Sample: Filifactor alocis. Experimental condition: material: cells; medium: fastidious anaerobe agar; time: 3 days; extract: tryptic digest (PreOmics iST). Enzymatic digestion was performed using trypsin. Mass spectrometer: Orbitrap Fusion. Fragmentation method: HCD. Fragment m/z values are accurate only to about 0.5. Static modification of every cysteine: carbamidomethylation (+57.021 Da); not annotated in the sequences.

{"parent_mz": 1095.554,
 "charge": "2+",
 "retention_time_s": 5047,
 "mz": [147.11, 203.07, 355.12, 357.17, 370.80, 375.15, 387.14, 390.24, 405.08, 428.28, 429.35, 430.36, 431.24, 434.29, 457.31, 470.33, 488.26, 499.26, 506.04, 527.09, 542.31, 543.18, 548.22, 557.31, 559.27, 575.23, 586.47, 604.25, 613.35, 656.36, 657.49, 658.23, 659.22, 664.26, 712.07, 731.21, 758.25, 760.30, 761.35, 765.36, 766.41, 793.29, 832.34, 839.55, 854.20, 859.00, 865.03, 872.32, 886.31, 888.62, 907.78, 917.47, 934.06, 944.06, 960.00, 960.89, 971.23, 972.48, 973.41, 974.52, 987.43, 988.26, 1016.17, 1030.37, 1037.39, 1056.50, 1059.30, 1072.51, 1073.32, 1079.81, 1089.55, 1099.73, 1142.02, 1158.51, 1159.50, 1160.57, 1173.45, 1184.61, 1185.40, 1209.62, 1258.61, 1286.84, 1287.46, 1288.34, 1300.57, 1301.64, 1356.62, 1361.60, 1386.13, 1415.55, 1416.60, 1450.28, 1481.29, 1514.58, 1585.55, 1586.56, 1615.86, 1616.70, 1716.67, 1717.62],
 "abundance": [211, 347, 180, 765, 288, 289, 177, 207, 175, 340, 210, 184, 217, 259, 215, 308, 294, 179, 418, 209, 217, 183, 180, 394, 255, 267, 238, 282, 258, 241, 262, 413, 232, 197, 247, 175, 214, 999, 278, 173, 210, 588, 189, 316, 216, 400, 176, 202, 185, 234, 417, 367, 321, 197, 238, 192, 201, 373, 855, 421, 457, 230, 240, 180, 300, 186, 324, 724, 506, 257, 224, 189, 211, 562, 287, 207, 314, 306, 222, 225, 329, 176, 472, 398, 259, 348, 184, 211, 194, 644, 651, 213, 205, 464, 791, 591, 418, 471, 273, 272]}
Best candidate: MVGDATTVDDIVNVSSSAAPIK
Match probability: 99%
Modifications: none; Molecular formula: C92H156N24O35S; Calculated monoisotopic mass: 2189.0886 Da; Explained intensity: 38%; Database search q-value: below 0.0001; Protein match: Uncharacterized protein (HMPREF0389_01431, D6GTJ3); Order not shown by the fragments: M1-A5, D10-I11, N13-V14, P20-I21
Peak assignments: 147.11: y1 +K; 357.17: y3 +PI; 428.28: y4 +A; 499.26: y5 +A; 586.47: y6 +S; 760.30: y8 +SS; 973.41: y10 +NV; 1072.51: y11 +V; 1300.57: y13 +DI; 1415.55: y14 +D; 1514.58: y15 +V; 1615.86: y16 +T; 1716.67: y17 +T; 859.00: y17++; 575.23: b6; 658.23: b7-H2O; 872.32: b9-H2O; 987.43: b10-H2O; 203.07: a2; 375.15: a4; 659.22: b7-H2O M+1; 761.35: y8 M+1; 974.52: y10 M+1; 988.26: b10-H2O M+1; 1073.32: y11 M+1; 1416.60: y14 M+1; 1616.70: y16 M+1; 1717.62: y17 M+1